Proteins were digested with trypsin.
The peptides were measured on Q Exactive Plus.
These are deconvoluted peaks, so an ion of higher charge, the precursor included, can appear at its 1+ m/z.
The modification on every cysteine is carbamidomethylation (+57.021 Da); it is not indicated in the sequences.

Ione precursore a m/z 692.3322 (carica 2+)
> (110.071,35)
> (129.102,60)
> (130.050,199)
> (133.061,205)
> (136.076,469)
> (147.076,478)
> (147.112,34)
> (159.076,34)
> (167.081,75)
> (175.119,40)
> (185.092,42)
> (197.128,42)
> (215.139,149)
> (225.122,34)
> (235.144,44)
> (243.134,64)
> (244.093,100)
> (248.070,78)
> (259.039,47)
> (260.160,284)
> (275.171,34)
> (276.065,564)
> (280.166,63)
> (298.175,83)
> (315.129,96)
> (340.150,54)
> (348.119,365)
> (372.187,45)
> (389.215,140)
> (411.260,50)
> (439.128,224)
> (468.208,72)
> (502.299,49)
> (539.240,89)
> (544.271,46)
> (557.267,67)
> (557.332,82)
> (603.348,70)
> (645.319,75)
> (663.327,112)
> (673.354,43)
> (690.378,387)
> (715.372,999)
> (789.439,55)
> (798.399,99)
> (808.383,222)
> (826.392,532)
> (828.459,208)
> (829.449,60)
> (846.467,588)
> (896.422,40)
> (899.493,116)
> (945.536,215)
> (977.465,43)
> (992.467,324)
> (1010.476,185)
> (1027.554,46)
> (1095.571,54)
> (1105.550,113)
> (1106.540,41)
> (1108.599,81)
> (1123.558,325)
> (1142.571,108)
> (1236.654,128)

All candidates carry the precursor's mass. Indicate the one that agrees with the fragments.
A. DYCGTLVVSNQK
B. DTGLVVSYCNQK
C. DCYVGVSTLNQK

C, DCYVGVSTLNQK. Per candidate, the matched b and y ions number 6 for A, 3 for B and 12 for C.

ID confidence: high
Ion assignments:
* 846.467 = y8
* 276.065 = b2
* 136.076 = imm Y
* 690.378 = y6
* 439.128 = b3
* 945.536 = y9
* 828.459 = y8-H2O
* 389.215 = y3
* 1108.599 = y10
* 248.070 = a2
* 603.348 = y5
* 129.102 = y1-H2O
* 789.439 = y7
* 502.299 = y4
* 372.187 = y3-NH3
* 673.354 = y6-NH3
* 147.112 = y1
* 275.171 = y2